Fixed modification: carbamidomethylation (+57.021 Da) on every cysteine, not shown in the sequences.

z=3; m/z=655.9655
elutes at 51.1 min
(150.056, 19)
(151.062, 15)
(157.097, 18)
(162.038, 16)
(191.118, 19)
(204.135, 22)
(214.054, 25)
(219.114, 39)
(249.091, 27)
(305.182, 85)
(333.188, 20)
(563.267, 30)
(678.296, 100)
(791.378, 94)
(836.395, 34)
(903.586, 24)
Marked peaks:
  204.14 y2
  249.09 b2
  305.18 y3
  563.27 y5
  678.30 y6
  791.38 y7
Likeliest peptide: TM[Oxidation]M[Oxidation]SLHGTNGLIDEETGK
How sure: 90%
Modified residues: oxidation on M2 and oxidation on M3
Elemental formula: C79H132N22O32S2
Calculated monoisotopic mass: 1964.8819 Da
Bond coverage: 6 of 17
Order not shown by the fragments: T1-M2, M3-L11, G17-K18

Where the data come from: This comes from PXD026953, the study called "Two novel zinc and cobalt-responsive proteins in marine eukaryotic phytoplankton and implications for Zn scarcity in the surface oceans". Digestion: trypsin. Instrument for these spectra: Q Exactive.